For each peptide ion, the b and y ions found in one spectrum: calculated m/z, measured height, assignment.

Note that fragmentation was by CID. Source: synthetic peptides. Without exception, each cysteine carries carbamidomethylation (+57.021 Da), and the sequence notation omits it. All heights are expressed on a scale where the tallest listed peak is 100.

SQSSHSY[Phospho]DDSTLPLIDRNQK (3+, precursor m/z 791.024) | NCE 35
273.1613   4 (y4++); 303.1299   1 (b3); 387.2169   2 (y6++);
389.2143   1 (y3); 486.6584   1 (b8++); 492.2853   58 (y8++);
527.2208   5 (b5); 544.1719   10 (b9++); 545.3154   27 (y4);
548.8273   7 (y9++); 587.6879   3 (b10++); 599.3511   3 (y10++);
614.2529   2 (b6); 638.2117   3 (b11++); 642.8671   37 (y11++);
660.3423   24 (y5); 694.7537   4 (b12++); 700.3806   11 (y12++);
743.2801   7 (b13++); 773.4265   100 (y6); 856.3642   5 (b15++);
857.2825   4 (b7); 879.4089   4 (y14++); 886.5105   9 (y7);
913.8776   6 (b16++); 922.9249   10 (y15++); 972.3095   10 (b8);
983.5632   79 (y8); 991.9282   11 (b17++); 1034.9705   6 (y17++);
1048.9497   3 (b18++); 1078.4865   16 (y18++); 1087.3364   22 (b9);
1096.6473   4 (y9); 1112.9790   14 (b19++); 1142.5157   1 (y19++);
1174.3684   2 (b10); 1197.6949   2 (y10); 1275.4161   5 (b11);
1284.7271   2 (y11); 1388.5002   21 (b12); 1826.7480   1 (b16)

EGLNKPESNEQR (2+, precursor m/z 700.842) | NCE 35
303.1775   4 (y2); 432.2201   1 (y3); 542.2933   16 (b5);
546.2631   3 (y4); 551.2678   19 (y9++); 607.8098   4 (y10++);
633.2951   7 (y5); 636.3206   4 (y11++); 762.3376   1 (y6);
859.3904   100 (y7); 969.4636   1 (b9); 1098.5062   2 (b10);
1101.5283   1 (y9)

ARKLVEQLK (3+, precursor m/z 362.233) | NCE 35
130.6021   27 (y2++); 147.1128   29 (y1); 228.1455   15 (b2);
235.1659   31 (b4++); 259.1526   2 (y4++); 260.1969   10 (y2);
284.7001   33 (b5++); 308.6869   23 (y5++); 349.2214   17 (b6++);
356.2405   40 (b3); 388.2554   21 (y3); 413.2507   25 (b7++);
429.2764   12 (y7++); 469.3245   62 (b4); 469.7927   44 (b8++);
507.3269   4 (y8++); 517.2980   100 (y4); 568.3929   15 (b5);
616.3665   42 (y5); 697.4355   6 (b6); 729.4505   4 (y6);
825.4941   2 (b7)

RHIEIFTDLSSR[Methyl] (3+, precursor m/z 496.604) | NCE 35
189.1346   13 (y1); 238.6450   5 (y4++); 268.6506   24 (b4++);
276.1666   25 (y2); 294.1673   10 (b2); 296.1585   4 (y5++);
325.1927   53 (b5++); 346.6823   34 (y6++); 363.1987   100 (y3);
398.7269   62 (b6++); 407.2514   16 (b3); 420.2165   38 (y7++);
449.2507   79 (b7++); 476.2827   72 (y4); 506.7642   73 (b8++);
536.2939   45 (b4); 541.2798   3 (y9++); 563.3062   67 (b9++);
591.3097   86 (y5); 597.8219   13 (y10++); 606.8222   28 (b10++);
649.3780   85 (b5); 650.3383   28 (b11++); 692.3574   86 (y6);
796.4464   47 (b6); 839.4258   18 (y7); 897.4941   4 (b7);
952.5098   4 (y8); 1012.5211   8 (b8)

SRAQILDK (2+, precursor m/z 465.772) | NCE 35
147.1128   21 (y1); 244.1404   13 (b2); 244.6576   11 (y4++);
262.1397   46 (y2); 278.6637   1 (b5++); 315.1775   1 (b3);
335.2057   1 (b6++); 375.2238   31 (y3); 392.7192   3 (b7++);
422.2560   6 (y7++); 443.2361   25 (b4); 488.3079   6 (y4);
556.3202   46 (b5); 616.3665   5 (y5); 669.4042   93 (b6);
687.4036   13 (y6); 784.4312   100 (b7)

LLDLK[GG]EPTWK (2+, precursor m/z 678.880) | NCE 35
227.1754   8 (b2); 333.1921   8 (y2); 342.2024   39 (b3);
434.2398   3 (y3); 451.7402   18 (y6++); 455.2864   8 (b4);
508.2822   31 (y7++); 512.7873   9 (b8++); 531.2925   86 (y4);
565.7957   100 (y8++); 622.3377   48 (y9++); 660.3351   76 (y5);
697.4243   40 (b5); 826.4669   49 (b6); 902.4730   76 (y6);
923.5197   2 (b7); 1015.5571   24 (y7); 1024.5674   8 (b8);
1130.5841   58 (y8); 1210.6466   13 (b9)

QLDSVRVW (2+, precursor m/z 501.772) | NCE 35
205.0972   43 (y1); 242.1499   9 (b2); 304.1656   17 (y2);
357.1768   9 (b3); 381.2007   9 (y6++); 399.7271   26 (b7++);
437.7427   4 (y7++); 444.2089   4 (b4); 460.2667   100 (y3);
543.2773   4 (b5); 559.3351   22 (y4); 646.3671   22 (y5);
761.3940   35 (y6); 798.4468   22 (b7)

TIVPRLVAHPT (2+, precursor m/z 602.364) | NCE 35
215.1390   5 (b2); 217.1183   26 (y2); 314.2074   2 (b3);
354.1772   2 (y3); 425.2143   2 (y4); 445.7640   11 (y8++);
494.3085   39 (b9++); 495.2982   14 (y9++); 524.2827   3 (y5);
542.8349   28 (b10++); 551.8402   35 (y10++); 567.3613   3 (b5);
637.3668   1 (y6); 779.5138   8 (b7); 793.4679   1 (y7);
850.5509   23 (b8); 890.5207   18 (y8); 987.6098   100 (b9);
989.5891   9 (y9); 1084.6626   1 (b10)

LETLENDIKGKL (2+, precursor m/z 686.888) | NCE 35
243.1339   19 (b2); 260.1969   3 (y2); 317.2183   24 (y3);
344.1816   21 (b3); 445.3133   30 (y4); 457.2657   7 (b4);
458.7585   4 (y8++); 515.3006   4 (y9++); 557.2930   4 (b10++);
558.3973   36 (y5); 565.8244   100 (y10++); 586.3083   9 (b5);
621.3405   83 (b11++); 630.3457   44 (y11++); 673.4243   10 (y6);
700.3512   3 (b6); 787.4672   42 (y7); 815.3781   21 (b7);
916.5098   45 (y8); 928.4622   15 (b8); 1029.5939   21 (y9);
1056.5571   15 (b9); 1113.5786   18 (b10); 1130.6416   27 (y10);
1241.6736   2 (b11); 1259.6842   1 (y11)

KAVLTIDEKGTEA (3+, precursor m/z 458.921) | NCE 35
219.0975   2 (y2); 257.1734   2 (b5++); 299.2078   6 (b3);
313.7154   6 (b6++); 317.6558   1 (y6++); 371.2289   7 (b7++);
375.1692   24 (y7++); 377.1667   5 (y4); 412.2918   4 (b4);
431.7113   9 (y8++); 435.7502   5 (b8++); 482.2351   2 (y9++);
499.7977   15 (b9++); 505.2617   4 (y5); 513.3395   22 (b5);
528.3084   2 (b10++); 538.7772   1 (y10++); 578.8323   11 (b11++);
626.4236   15 (b6); 634.3043   22 (y6); 643.3535   100 (b12++);
741.4505   2 (b7); 749.3312   27 (y7); 870.4931   1 (b8)

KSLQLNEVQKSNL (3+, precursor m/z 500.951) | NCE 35
216.1343   3 (b2); 229.1421   2 (b4++); 246.1448   1 (y2);
295.1689   4 (y5++); 329.2183   2 (b3); 333.1768   1 (y3);
342.7056   5 (b6++); 344.7030   15 (y6++); 407.2269   19 (b7++);
409.2243   3 (y7++); 456.7611   19 (b8++); 457.2769   36 (b4);
461.2718   10 (y4); 466.2458   9 (y8++); 520.7904   3 (b9++);
522.7878   4 (y9++); 570.3610   5 (b5); 584.8379   3 (b10++);
586.8171   2 (y10++); 589.3304   61 (y5); 628.3539   9 (b11++);
643.3591   7 (y11++); 684.4039   7 (b6); 685.3754   100 (b12++);
686.8752   17 (y12++); 688.3988   11 (y6); 813.4465   19 (b7);
817.4414   4 (y7); 912.5149   2 (b8)

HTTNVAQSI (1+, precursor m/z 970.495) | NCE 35
347.1925   2 (y3); 418.2296   4 (y4); 454.2045   7 (b4);
517.2980   3 (y5); 553.2729   58 (b5); 624.3100   44 (b6);
631.3409   3 (y6); 732.3887   10 (y7); 752.3686   100 (b7);
833.4363   6 (y8); 839.4006   73 (b8)

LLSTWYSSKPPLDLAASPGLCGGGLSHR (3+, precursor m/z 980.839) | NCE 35
312.1779   2 (y2); 399.2099   5 (y3); 422.1982   2 (y8++);
478.7402   1 (y9++); 507.2509   3 (y10++); 512.2939   1 (y4);
555.7773   63 (y11++); 569.3154   3 (y5); 582.3084   1 (b10++);
599.2933   10 (y12++); 601.3344   5 (b5); 626.3369   9 (y6);
630.8348   2 (b11++); 634.8118   9 (y13++); 670.3304   7 (y14++);
683.3583   18 (y7); 726.8724   14 (y15++); 744.8903   3 (b13++);
764.3978   8 (b6); 784.3859   2 (y16++); 801.4323   4 (b14++);
836.9509   5 (b15++); 843.3890   30 (y8); 851.4298   3 (b7);
872.4694   5 (b16++); 889.4543   6 (y18++); 915.9855   12 (b17++);
937.9807   31 (y19++); 938.4618   100 (b8); 956.4731   10 (y9);
964.5118   9 (b18++); 993.0226   2 (b19++); 1002.0282   5 (y20++);
1013.4945   14 (y10); 1045.5442   14 (y21++); 1049.5646   5 (b20++);
1066.5568   19 (b9); 1089.0602   29 (y22++); 1110.5472   98 (y11);
1129.5800   3 (b21++); 1163.6095   3 (b10); 1170.5919   45 (y23++);
1186.6014   3 (b23++); 1197.5793   28 (y12); 1260.6624   2 (b11);
1263.6316   25 (y24++); 1268.6165   17 (y13); 1271.6542   3 (b25++);
1314.1554   2 (y25++); 1315.1702   4 (b26++); 1339.6536   7 (y14);
1357.6714   22 (y26++); 1373.7463   2 (b12); 1452.7375   3 (y15);
1488.7733   4 (b13); 1601.8574   2 (b14); 1672.8945   3 (b15);
1743.9316   5 (b16); 1830.9636   6 (b17)